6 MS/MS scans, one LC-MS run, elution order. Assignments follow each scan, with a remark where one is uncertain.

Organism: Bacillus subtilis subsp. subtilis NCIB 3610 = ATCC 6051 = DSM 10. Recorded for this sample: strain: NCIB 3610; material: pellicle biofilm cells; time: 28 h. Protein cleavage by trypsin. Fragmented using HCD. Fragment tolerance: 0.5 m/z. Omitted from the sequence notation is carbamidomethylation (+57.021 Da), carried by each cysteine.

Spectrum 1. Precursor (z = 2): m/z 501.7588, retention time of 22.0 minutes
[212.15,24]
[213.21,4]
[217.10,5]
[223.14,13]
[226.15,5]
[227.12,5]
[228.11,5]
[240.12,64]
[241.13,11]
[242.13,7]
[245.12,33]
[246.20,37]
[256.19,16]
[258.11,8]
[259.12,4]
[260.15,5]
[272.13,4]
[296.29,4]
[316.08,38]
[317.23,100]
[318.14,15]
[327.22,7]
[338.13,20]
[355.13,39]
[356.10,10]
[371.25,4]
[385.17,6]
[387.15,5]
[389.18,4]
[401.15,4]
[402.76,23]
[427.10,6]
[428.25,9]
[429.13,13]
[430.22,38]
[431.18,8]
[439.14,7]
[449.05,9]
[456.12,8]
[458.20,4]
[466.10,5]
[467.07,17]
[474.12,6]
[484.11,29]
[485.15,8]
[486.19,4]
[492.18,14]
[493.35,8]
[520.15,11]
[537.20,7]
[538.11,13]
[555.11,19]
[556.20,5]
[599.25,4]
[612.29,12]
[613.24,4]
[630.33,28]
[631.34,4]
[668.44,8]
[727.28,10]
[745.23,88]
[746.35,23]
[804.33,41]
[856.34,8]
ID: EQDEAIAVK
Confidence in the match: high
Elemental formula: C42H71N11O17
Precursor mass error: +0.1 ppm
Neutral mass: 1001.503 Da
Order not shown by the fragments: E1-Q2, E4-A5, V8-K9
Peak assignments: 240.12: b2-H2O; 246.20: y2; 258.11: b2; 316.08: y6++; 317.23: y3; 355.13: b3-H2O; 430.22: y4; 431.18: y4 13C; 474.12: a4; 484.11: b4-H2O; 555.11: b5-H2O; 612.29: y6-H2O; 630.33: y6; 631.34: y6 13C; 727.28: y7-H2O; 745.23: y7; 746.35: y7 13C

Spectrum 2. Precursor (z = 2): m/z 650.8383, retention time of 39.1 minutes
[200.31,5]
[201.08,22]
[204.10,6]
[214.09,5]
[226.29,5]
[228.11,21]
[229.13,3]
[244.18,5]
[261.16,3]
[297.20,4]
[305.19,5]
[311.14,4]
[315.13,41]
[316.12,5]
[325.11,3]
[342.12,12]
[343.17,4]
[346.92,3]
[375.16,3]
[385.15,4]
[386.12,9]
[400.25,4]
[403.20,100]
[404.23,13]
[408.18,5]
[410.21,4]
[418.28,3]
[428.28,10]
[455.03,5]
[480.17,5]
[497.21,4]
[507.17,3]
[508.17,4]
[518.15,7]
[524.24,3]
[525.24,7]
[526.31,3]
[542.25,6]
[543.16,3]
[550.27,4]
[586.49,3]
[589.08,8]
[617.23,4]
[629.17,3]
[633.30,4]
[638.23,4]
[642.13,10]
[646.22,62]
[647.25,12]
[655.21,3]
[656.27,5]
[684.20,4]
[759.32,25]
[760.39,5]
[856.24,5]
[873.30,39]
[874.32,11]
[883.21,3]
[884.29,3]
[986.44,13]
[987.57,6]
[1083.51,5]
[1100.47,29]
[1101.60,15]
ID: TVNLNIGADPMR
Confidence in the match: high
Elemental formula: C54H93N17O18S
Precursor mass error: +1.2 ppm
Neutral mass: 1299.662 Da
Order not shown by the fragments: T1-V2, P10-R12
Peak assignments: 201.08: b2; 297.20: b3-H2O; 315.13: b3; 385.15: y3-H2O; 386.12: y3-NH3; 400.25: a4; 403.20: y3; 404.23: y3 13C; 410.21: b4-H2O; 428.28: b4; 518.15: y4; 524.24: b5-H2O; 525.24: b5-NH3; 526.31: b5-NH3 13C; 542.25: b5; 543.16: b5 13C; 589.08: y5; 629.17: y6-NH3; 638.23: b6-NH3; 646.22: y6; 647.25: y6 13C; 759.32: y7; 760.39: y7 13C; 856.24: y8-NH3; 873.30: y8; 874.32: y8 13C; 986.44: y9; 987.57: y9 13C; 1083.51: y10-NH3; 1100.47: y10; 1101.60: y10 13C

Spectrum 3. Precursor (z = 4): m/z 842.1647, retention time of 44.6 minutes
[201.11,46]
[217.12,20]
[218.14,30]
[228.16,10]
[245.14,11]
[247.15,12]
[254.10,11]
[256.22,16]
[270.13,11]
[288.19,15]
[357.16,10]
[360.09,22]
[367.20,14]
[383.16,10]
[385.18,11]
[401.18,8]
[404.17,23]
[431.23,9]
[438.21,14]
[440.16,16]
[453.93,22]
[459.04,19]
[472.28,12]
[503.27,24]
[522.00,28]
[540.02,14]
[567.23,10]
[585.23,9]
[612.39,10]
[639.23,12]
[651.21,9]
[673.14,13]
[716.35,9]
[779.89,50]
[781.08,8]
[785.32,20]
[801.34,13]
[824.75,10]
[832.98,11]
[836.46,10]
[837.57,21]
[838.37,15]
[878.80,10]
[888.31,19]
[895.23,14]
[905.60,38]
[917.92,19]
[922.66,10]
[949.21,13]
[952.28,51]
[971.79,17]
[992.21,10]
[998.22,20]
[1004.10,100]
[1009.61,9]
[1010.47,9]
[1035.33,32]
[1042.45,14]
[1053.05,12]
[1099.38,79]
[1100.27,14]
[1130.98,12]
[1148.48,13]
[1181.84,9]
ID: EVKPFDVVDYRPSNSPLENHHGVMDVWAK
Confidence in the match: fairly high
Elemental formula: C151H225N41O45S
Precursor mass error: -0.1 ppm
Neutral mass: 3364.630 Da
Order not shown by the fragments: E1-K3, P4-D6, V7-D9, Y10-R11, P12-S13, N14-H20, G22-D25, A28-K29
Peak assignments: 201.11: a2; 218.14: y2; 357.16: b3; 404.17: y3; 503.27: y4; 716.35: b6; 779.89: y20+++; 905.60: y8; 917.92: y16++; 1004.10: y26+++; 1009.61: y18++; 1042.45: y9

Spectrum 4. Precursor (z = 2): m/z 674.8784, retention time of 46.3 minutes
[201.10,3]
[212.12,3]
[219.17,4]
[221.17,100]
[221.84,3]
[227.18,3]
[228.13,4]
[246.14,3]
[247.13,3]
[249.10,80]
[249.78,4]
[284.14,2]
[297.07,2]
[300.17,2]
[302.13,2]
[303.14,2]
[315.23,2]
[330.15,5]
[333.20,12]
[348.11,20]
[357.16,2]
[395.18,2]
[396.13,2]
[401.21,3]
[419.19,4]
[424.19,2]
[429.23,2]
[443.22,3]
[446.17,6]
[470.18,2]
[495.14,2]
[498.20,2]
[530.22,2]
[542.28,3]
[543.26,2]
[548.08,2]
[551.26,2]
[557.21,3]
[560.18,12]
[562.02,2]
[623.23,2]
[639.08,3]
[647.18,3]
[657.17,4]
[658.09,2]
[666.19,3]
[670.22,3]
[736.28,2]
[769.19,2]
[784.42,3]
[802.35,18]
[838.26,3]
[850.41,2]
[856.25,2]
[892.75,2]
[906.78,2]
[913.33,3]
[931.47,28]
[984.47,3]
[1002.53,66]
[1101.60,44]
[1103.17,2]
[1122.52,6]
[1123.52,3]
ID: LIGDTLLQAYGGK
Confidence in the match: medium
Also possible: KWKVNQFDAVI picked at isotope +1, very low
More than one sequence is compatible with the scan.
Neutral mass: 1347.742 Da
Peak assignments, assuming the first: 227.18: b2; 424.19: y4; 495.14: y5; 623.23: y6; 736.28: y7; 1122.52: y11; 1123.52: y11 13C

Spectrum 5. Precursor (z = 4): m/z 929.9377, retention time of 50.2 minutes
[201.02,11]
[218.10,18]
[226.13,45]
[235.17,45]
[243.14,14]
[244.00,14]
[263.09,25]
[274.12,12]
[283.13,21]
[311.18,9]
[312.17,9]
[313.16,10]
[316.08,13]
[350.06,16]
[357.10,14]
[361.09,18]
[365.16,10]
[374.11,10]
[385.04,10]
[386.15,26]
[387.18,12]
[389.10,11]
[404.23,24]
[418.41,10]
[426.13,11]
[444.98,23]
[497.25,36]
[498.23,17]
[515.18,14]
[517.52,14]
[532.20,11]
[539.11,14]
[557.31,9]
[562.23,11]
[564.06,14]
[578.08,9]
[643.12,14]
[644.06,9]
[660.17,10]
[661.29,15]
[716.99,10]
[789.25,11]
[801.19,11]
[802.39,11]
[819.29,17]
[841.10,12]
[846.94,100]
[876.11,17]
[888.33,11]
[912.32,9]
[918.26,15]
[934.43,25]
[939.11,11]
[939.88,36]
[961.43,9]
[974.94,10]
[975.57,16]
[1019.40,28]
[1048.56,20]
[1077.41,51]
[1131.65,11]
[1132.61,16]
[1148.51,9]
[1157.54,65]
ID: YVSLDQLCLSPQCGFASTEEGNKLTEEQQWAK
Confidence in the match: high
Elemental formula: C160H246N42O56S2
Precursor mass error: +2.2 ppm
Neutral mass: 3715.722 Da
Order not shown by the fragments: Y1-V2, L4-D5, Q6-L7, C8-S10, P11-C13, S17-K23, A31-K32
Peak assignments: 201.02: y2-NH3; 218.10: y2; 235.17: a2; 263.09: b2; 350.06: b3; 404.23: y3; 515.18: y4-NH3; 532.20: y4; 578.08: b5; 660.17: y5; 789.25: y6; 819.29: b7; 846.94: y22+++; 918.26: y7; 939.88: y16++; 961.43: b8-H2O; 974.94: y17++; 1019.40: y8; 1048.56: y18++; 1077.41: y19++; 1132.61: y9

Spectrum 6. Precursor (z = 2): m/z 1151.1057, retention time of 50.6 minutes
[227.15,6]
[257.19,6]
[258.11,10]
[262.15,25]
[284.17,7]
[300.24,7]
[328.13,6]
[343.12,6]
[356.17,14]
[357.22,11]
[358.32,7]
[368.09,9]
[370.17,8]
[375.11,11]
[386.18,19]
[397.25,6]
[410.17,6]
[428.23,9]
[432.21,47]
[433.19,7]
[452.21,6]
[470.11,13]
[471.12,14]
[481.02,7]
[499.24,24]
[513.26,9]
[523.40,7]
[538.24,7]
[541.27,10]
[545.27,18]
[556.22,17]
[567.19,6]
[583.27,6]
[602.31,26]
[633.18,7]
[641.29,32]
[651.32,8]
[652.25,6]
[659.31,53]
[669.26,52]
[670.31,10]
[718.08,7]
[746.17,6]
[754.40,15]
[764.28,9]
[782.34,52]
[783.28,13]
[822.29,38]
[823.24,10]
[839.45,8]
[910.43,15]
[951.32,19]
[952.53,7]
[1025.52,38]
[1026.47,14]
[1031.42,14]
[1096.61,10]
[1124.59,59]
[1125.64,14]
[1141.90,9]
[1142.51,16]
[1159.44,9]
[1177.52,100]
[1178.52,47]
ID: KAGELGLLGADVPEEYGGLGLDK
Confidence in the match: high
Elemental formula: C102H165N25O35
Precursor mass error: +3.0 ppm
Neutral mass: 2300.197 Da
Order not shown by the fragments: K1-G3, P13-E14, D22-K23
Peak assignments: 257.19: b3; 262.15: y2; 368.09: b4-H2O; 375.11: y3; 386.18: b4; 432.21: y4; 433.19: y4 13C; 499.24: b5; 513.26: b11++; 538.24: b6-H2O; 545.27: y5; 556.22: b6; 602.31: y6; 641.29: y7-H2O or a7; 651.32: b7-H2O; 659.31: y7; 669.26: b7; 670.31: b7 13C; 754.40: a8; 782.34: b8; 783.28: b8 13C; 822.29: y8; 823.24: y8 13C; 839.45: b9; 910.43: b10; 951.32: y9; 1025.52: b11; 1026.47: b11 13C; 1096.61: a12; 1124.59: b12; 1125.64: b12 13C; 1141.90: precursor-H2O++; 1177.52: y11; 1178.52: y11 13C